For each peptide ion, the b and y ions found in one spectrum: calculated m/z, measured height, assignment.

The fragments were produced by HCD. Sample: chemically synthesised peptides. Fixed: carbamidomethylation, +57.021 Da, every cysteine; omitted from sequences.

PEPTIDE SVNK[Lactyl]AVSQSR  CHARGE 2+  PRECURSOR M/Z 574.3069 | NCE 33
175.119 101 y1
187.108 162 b2
262.151 103 y2
301.151 70 b3
390.210 57 y3
424.235 40 y7^2
477.242 534 y4
481.257 65 y8^2
501.267 110 b4
572.304 51 b5
576.310 616 y5
647.347 999 y6
847.463 273 y7
961.506 531 y8

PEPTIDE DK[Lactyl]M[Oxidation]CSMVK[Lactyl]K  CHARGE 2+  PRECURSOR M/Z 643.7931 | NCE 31
147.113 999 y1
316.150 559 b2
347.229 733 y2
446.297 129 y3
463.186 147 b3
470.682 88 b7^2
577.338 122 y4
664.370 165 y5
824.400 19 y6
971.436 21 y7

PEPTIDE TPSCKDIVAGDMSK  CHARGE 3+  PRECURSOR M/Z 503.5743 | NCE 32
147.113 637 y1
199.108 371 b2
234.145 218 y2
269.121 48 y5^2
345.150 136 b6^2
354.173 31 y7^2
365.185 227 y3
401.692 101 b7^2
446.170 7 b4
480.212 49 y4
532.276 26 y10^2
537.234 442 y5
574.265 40 b5
608.271 999 y6
612.292 59 y11^2
655.808 135 y12^2
689.292 194 b6
704.334 116 y13^2
707.339 332 y7
802.376 268 b7
820.423 60 y8
901.445 12 b8
935.450 85 y9
1223.576 38 y11

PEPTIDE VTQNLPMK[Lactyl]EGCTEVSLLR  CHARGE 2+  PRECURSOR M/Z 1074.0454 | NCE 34
175.119 108 y1
201.123 39 b2
329.182 65 b3
443.225 999 b4
488.319 37 y4
556.309 29 b5

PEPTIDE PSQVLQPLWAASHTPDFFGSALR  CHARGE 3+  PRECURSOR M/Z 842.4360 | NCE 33
175.119 400 y1
185.092 151 b2
288.203 54 y2
313.151 677 b3
412.219 378 b4
503.294 85 y5
525.303 144 b5
653.362 91 b6
797.430 394 y7
831.905 86 y15^2
888.447 67 y16^2
936.973 460 y17^2
1009.510 999 y9
1057.545 65 y19^2
1110.558 380 y10
1247.617 294 y11
1334.649 314 y12
1405.686 269 y13
1476.723 343 y14
1662.802 155 y15
1775.886 83 y16
1872.939 87 y17

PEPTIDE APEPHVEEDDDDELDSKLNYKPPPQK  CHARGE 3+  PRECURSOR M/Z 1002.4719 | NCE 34
147.113 53 y1
169.097 88 b2
372.224 244 y3
469.277 350 y4
566.330 999 y5
631.320 145 b6
675.260 71 b12^2
739.781 55 b13^2
971.531 139 y8
1084.615 161 y9
1237.582 67 y21^2
1706.666 69 b15

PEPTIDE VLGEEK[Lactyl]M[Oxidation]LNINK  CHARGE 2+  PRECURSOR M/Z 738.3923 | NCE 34
147.113 523 y1
213.160 673 b2
261.156 999 y2
270.181 265 b3
374.240 348 y3
399.224 52 b4
474.763 95 y7^2
488.283 572 y4
601.367 438 y5
632.316 116 y10^2
688.858 114 y11^2
748.402 438 y6
875.418 106 b7
948.518 410 y7
988.502 97 b8
1077.561 373 y8
1102.545 78 b9
1206.604 124 y9
1215.629 340 b10
1263.625 882 y10
1376.709 60 y11

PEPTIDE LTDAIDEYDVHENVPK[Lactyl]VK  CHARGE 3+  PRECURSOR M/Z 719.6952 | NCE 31
147.113 999 y1
215.139 512 b2
246.181 176 y2
330.166 321 b3
401.203 462 b4
446.297 61 y3
511.785 63 y8^2
514.287 137 b5
543.350 664 y4
561.319 141 y9^2
618.833 45 y10^2
629.314 22 b6
700.364 90 y11^2
756.461 130 y6
764.886 27 y12^2
822.399 255 y13^2
878.941 168 y14^2
885.504 256 y7
914.460 139 y15^2
971.973 279 y16^2
1022.563 196 y8
1121.631 27 y9
1236.658 119 y10
1399.722 16 y11

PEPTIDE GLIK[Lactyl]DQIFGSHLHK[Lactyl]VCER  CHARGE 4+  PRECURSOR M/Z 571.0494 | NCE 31
171.113 800 b2
175.119 999 y1
284.197 107 b3
304.162 40 y2
384.198 81 y8^3
464.192 187 y3
484.313 165 b4
563.261 91 y4
599.340 81 b5
647.820 245 y10^2
691.377 9 b12^2
840.483 132 b7
841.925 48 y13^2
1044.572 7 b9
1131.604 12 b10
1381.747 57 b12

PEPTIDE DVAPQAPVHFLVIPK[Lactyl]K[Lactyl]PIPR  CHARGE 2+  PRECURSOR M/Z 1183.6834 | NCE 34
175.119 319 y1
215.103 117 b2
272.172 123 y2
286.140 180 b3
482.309 181 y4
979.594 999 y7
1041.117 358 y17^2
1092.678 480 y8
1191.746 401 y9
1304.830 442 y10
1451.898 370 y11
1588.957 255 y12
1785.078 354 y14

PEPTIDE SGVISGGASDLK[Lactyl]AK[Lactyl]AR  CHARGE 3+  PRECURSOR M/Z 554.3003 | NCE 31
145.061 62 b2
175.119 378 y1
223.640 39 y3^2
244.129 877 b3
246.156 200 y2
357.213 81 b4
359.216 130 y5^2
415.758 108 y6^2
444.245 176 b5
446.272 314 y3
473.272 24 y7^2
517.309 999 y4
552.306 5 y9^2
558.288 38 b7
572.796 8 b12^2
580.817 30 y10^2
608.314 31 b13^2
609.328 40 y11^2
629.325 115 b8
716.357 29 b9
717.425 481 y5
830.509 145 y6
831.384 113 b10
944.468 217 b11
945.536 150 y7
1032.568 72 y8
1160.627 34 y10
1215.622 4 b13
1217.648 22 y11
1304.680 54 y12